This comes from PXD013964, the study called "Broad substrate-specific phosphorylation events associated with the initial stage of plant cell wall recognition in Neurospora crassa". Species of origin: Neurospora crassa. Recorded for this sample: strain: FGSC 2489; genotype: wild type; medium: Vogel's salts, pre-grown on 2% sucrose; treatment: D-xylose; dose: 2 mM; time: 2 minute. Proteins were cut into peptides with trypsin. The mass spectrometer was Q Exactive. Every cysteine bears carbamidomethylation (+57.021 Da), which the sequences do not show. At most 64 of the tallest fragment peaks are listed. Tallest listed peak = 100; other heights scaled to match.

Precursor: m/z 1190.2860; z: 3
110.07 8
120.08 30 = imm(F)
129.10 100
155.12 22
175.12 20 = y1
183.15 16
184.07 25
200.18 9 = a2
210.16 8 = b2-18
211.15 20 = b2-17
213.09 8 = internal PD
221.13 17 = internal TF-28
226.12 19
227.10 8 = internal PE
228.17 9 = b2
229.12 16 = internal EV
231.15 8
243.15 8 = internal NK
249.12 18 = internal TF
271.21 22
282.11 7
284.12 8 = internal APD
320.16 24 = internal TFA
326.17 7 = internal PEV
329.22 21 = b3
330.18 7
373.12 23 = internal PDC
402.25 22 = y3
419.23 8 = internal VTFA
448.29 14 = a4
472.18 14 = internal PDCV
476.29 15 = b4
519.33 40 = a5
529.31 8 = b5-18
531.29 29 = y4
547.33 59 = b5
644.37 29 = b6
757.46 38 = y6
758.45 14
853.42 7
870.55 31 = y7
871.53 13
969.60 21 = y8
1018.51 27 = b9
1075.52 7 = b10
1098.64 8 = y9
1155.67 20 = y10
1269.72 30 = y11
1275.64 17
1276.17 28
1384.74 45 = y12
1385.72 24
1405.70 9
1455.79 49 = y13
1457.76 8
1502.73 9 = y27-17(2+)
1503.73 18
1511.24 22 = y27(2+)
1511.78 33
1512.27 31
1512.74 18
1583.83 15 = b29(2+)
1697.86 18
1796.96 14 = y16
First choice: KVTFAPDCVGPEVEEIVNKADNGEVILLENLR picked at isotope +1
Conf.: 50%
Not ruled out: KVTFAPDCVGPEVEEIVN(+0.98)KADNGEVILLENLR (30%); something else (20%)
The extra dalton could be deamidation or an isotope peak.
Neutral mass: 3567.836 Da (M+1 peak)